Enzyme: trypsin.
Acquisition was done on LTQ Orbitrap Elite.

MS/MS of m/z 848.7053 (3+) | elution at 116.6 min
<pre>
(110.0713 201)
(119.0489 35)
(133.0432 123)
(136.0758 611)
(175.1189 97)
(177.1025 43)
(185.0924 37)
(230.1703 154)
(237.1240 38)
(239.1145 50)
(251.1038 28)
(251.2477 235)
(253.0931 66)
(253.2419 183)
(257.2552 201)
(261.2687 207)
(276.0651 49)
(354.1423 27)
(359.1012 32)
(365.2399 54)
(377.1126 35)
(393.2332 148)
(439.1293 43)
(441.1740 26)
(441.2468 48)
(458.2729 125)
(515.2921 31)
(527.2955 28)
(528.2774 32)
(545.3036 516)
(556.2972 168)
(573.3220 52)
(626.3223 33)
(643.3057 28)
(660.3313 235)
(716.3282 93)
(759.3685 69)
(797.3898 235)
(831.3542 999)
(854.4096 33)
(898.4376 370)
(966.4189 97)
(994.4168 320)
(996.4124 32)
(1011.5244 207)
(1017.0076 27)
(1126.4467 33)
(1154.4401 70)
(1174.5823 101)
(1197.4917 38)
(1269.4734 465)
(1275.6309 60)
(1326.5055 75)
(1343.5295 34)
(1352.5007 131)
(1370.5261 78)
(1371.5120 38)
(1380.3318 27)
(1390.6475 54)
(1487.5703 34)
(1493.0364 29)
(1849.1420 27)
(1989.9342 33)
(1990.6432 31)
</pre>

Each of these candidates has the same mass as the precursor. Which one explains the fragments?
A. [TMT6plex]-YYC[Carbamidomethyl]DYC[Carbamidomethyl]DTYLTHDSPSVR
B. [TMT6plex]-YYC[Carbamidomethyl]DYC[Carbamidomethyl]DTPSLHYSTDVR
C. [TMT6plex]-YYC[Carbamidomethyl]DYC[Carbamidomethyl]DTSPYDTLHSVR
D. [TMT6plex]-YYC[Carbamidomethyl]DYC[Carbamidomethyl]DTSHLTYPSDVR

Answer: A

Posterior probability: 99%
Peak labels:
- 110.0713: Imm-H
- 133.0432: Imm-C(cam)
- 136.0758: Imm-Y
- 175.1189: y1
- 185.0924: int(SP)
- 230.1703: intact tag
- 239.1145: int(TH)
- 253.0931: int(HD)
- 276.0651: int(C[Carbamidomethyl]D)
- 354.1423: int(THD)
- 359.1012: int(C[Carbamidomethyl]DT-H2O)
- 365.2399: a1
- 377.1126: int(C[Carbamidomethyl]DT)
- 393.2332: b1
- 439.1293: int(YC[Carbamidomethyl]D)
- 441.1740: int(THDS)
- 441.2468: y4-NH3
- 458.2729: y4
- 527.2955: y5-H2O
- 528.2774: y5-NH3
- 545.3036: y5
- 556.2972: b2
- 643.3057: y6-NH3
- 660.3313: y6
- 716.3282: b3
- 797.3898: y7
- 831.3542: b4
- 898.4376: y8
- 966.4189: a5
- 994.4168: b5
- 1011.5244: y9
- 1126.4467: a6
- 1154.4401: b6
- 1174.5823: y10
- 1269.4734: b7
- 1275.6309: y11
- 1352.5007: b8-H2O
- 1370.5261: b8
- 1390.6475: y12